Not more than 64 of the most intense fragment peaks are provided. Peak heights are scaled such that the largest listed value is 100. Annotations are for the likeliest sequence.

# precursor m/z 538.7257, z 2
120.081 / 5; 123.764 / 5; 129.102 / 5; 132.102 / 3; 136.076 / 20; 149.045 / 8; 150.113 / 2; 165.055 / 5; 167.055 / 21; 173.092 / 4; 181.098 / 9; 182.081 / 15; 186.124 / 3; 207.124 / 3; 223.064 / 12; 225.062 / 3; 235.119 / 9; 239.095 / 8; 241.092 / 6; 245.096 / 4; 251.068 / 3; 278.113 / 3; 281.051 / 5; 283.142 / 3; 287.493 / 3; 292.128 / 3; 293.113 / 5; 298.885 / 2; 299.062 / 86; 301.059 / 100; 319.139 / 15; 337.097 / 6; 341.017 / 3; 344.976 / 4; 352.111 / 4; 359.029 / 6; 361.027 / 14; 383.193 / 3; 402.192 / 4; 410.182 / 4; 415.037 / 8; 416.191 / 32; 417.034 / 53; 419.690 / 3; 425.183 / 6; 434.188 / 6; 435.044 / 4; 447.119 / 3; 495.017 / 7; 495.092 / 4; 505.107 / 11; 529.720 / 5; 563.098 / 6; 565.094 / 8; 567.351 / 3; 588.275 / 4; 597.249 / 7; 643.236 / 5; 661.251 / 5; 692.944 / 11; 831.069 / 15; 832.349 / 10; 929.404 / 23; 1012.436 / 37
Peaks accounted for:
182.081: y1
319.139: y2
416.191: y3
588.275: y5
832.349: y7
929.404: y8
245.096: b2
661.251: b6
181.098: b2-64
597.249: b6-64
643.236: b6-18
529.720: prec-18(2+)
136.076: imm. Y
Candidate: M[+15.9949]PDEATPHY
Confidence: confident, 99%
Modifications: oxidation on M1; Elemental formula: C46H65N11O17S; Monoisotopic mass: 1075.4281 Da; Matched intensity: 22%; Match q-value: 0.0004; Protein match: Alpha-mannosidase 2 (MAN2A1, Q16706); Organism: Homo sapiens; Precursor neutral mass: 1075.437 Da; Residues the ladder does not order: D3-E4, A5-T6

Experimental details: Species sampled: Homo sapiens. Experimental condition: strain: C1R.B*35:01; material: B-lymphoblastoid cells; genotype: transfected with HLA-B*35:01; treatment: uninfected; extract: HLA class I peptides immunopurified with W6/32 antibody; fraction: pool 9. The peptides were not produced by a protease digestion step. The peptides were measured on Q Exactive.